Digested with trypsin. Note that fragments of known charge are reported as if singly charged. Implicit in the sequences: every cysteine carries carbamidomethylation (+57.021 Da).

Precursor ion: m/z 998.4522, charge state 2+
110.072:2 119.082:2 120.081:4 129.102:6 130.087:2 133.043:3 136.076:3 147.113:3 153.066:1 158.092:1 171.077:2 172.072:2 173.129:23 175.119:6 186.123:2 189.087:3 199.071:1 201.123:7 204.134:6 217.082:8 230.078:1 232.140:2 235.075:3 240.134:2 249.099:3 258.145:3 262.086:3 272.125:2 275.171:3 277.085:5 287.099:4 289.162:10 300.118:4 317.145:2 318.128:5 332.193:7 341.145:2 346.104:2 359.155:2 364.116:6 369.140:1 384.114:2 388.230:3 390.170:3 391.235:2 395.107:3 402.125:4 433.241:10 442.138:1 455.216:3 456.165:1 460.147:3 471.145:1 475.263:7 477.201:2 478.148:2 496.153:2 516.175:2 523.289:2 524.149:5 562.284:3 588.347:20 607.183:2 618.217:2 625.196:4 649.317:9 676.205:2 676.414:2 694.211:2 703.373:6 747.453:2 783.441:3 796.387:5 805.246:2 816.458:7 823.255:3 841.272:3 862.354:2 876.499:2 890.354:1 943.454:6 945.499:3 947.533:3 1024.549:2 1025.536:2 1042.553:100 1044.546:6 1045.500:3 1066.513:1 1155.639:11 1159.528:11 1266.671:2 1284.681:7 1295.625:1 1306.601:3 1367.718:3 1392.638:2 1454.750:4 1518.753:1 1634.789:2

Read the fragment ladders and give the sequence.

Converting the precursor at m/z 998.4522 (2+) to neutral mass gives 1994.890 Da.

y series, reading in from the C-terminus, initial value water plus a proton (19.018):
y1 175.119: +156.101 = R
y2 232.140: +57.021 = G
y3 289.162: +57.022 = G
y4 388.230: +99.068 = V
y5 475.263: +87.033 = S
y6 588.347: +113.084 = L/I
y7 703.373: +115.026 = D
y8 816.458: +113.085 = L/I
y9 945.499: +129.041 = E
y10 1042.553: +97.054 = P
y11 1155.639: +113.086 = L/I
y12 1284.681: +129.042 = E
y14 1518.753: +234.072 = a mass that would fit M(+15.99) + S
From the final y ion to the full peptide (MH+): 477.14 = a gap, not read here

b series from the N-terminal end, starting value H+ (1.007):
b2 217.082: +216.075 = a mass that would fit D + T, or E + S
b3 318.128: +101.046 = T
b 841.272: +523.144 = a gap, not read here

From b 318.128, y 1518.753 and the neutral mass: 160.02 = C(+57.02)

Putting the steps together: [216.075]TC[234.072]ELPELDLSVGGR. This is not a full sequence. Any L could be I.

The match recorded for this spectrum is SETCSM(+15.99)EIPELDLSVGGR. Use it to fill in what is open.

- SE: calculated 216.075, observed 216.075
- SM(+15.99): calculated 234.067, observed 234.072
Peptide mass: 1994.893 Da (calculated).

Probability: 99%
Peak assignments: y(10)+ (1042.553) | int(LS-CO) (173.129) | y(6)+ (588.347) | y(11)+ (1155.639) | y(3)+ (289.162) | b(2)+ (217.082) | y(12)+ (1284.681) | y(5)+ (475.263) | int(LS) (201.123) | y(8)+ (816.458) | int(SM(+15.99)E) (364.116) | y(7)+ (703.373) | y(1)+ (175.119) | int(CSM(+15.99)E) (524.149) | b(3)+ (318.128) | int(M(+15.99)E) (277.085) | y(14)-CH4SO+ (1454.750) | b(3)-H2O+ (300.118) | y(4)+ (388.230) | int(TC) (262.086) | int(SM(+15.99)) (235.075) | y(13)-CH4SO+ (1367.718) | b(7)+ (841.272) | int(PELD) (455.216) | y(9)+ (945.499) | b(7)-H2O+ (823.255) | int(M(+15.99)EI) (390.170) | b(4)-H2O+ (460.147) | immonium C(cam) (133.043) | a(2)+ (189.087) | int(CSM(+15.99)) (395.107) | int(SM(+15.99)EI) (477.201) | y(10)-NH3+ (1025.536) | y(10)-H2O+ (1024.549) | int(TCSM(+15.99)) (496.153) | b(6)-H2O+ (694.211) | y(12)-H2O+ (1266.671) | y(2)+ (232.140) | b(2)-H2O+ (199.071) | b(8)-CH4SO+ (890.354) | y(1)-NH3+ (158.092) | y(14)+ (1518.753)